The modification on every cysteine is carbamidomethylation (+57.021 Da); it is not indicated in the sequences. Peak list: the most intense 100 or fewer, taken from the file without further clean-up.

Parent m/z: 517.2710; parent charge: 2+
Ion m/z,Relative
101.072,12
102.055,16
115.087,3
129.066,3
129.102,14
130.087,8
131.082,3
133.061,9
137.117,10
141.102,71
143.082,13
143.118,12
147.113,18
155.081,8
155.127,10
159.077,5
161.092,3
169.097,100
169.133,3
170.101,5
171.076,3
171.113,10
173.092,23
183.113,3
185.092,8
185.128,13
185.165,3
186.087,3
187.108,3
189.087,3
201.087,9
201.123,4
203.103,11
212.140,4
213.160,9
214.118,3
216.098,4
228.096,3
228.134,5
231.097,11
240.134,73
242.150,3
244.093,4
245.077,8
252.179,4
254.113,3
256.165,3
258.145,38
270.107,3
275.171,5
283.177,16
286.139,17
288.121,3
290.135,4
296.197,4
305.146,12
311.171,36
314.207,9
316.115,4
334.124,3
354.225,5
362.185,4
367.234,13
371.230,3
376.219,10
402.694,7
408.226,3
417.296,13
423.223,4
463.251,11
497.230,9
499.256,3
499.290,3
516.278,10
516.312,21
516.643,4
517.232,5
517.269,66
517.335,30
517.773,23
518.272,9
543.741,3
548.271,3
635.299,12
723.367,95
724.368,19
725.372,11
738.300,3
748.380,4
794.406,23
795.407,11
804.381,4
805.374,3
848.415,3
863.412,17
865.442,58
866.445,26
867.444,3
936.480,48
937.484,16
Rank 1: PAAAPYSTQK 0.99
Mods: none
Monoisotopic mass: 1032.5240 Da
Precursor error: +3.3 ppm
Bond coverage: 9 of 9
Stretches of unproven order: none
Explained peaks: 101.07 immonium Q | 115.09 int(AA-CO) | 129.10 y1-H2O+ | 130.09 y1-NH3+ | 141.10 a2+ | 143.08 int(AA) | 147.11 y1+ | 161.09 int(ST-CO) | 169.10 b2+ | 170.10 b2+ isotope | 171.08 int(ST-H2O) | 189.09 int(ST) | 212.14 a3+ | 214.12 int(AAA) | 240.13 b3+ | 258.15 y2-NH3+ | 275.17 y2+ | 283.18 a4+ | 305.15 y5-NH3++ | 311.17 b4+ | 362.19 y6++ | 376.22 y3+ | 408.23 b5+ | 463.25 y4+ | 517.27 p++ | 517.77 p++ isotope | 518.27 p++ 2nd isotope | 723.37 y6+ | 724.37 y6+ isotope | 725.37 y6+ 2nd isotope | 794.41 y7+ | 795.41 y7+ isotope | 848.42 y8-NH3+ | 865.44 y8+ | 866.45 y8+ isotope | 867.44 y8+ 2nd isotope | 936.48 y9+ | 937.48 y9+ isotope

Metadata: Origin (species): Homo sapiens. Sample conditions: material: cells; strain: 143B.TK- and its rho0 derivative (mixed); method: SILAC labelling, Q Exactive; silac mix: rho0 cells versus parental 143B.TK- cells. Fragmentation type: HCD.